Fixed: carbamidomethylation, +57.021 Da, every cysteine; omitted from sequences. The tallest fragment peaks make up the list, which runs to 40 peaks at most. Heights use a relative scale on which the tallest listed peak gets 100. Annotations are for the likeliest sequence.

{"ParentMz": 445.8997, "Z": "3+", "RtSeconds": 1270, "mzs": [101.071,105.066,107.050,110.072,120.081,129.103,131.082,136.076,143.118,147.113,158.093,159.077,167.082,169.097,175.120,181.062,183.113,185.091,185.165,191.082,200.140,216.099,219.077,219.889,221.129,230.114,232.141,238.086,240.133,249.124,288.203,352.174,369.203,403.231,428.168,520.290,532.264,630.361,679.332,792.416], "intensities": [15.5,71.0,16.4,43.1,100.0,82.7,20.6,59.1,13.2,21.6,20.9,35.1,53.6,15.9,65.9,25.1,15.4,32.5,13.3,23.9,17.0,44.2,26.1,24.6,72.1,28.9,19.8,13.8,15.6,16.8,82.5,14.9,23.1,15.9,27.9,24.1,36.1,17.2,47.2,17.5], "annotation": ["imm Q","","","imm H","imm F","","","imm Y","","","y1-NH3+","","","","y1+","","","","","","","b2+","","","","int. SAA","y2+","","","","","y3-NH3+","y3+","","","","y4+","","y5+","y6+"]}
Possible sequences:
  SQVSAALFYHGR: secure, 99%
Precursor mass error: +3.1 ppm
Explained intensity: 40%
Backbone bonds with an ion: 7 of 11
Protein match: Sulfite reductase [NADPH] flavoprotein component (MET10, P39692)
Residues: 319-330
Species: Saccharomyces cerevisiae

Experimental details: Material from Saccharomyces cerevisiae was analysed. Sample conditions: strain: BY4741; material: anti-HA immunoprecipitate of cell lysate; genotype: rub1 deletion expressing HA-tagged P. falciparum NEDD8; treatment: anti-HA immunoprecipitation; medium: YPD; extract: in-gel tryptic digest. The protein sample was treated with trypsin for digestion. Data were collected with HCD fragmentation on Q Exactive HF.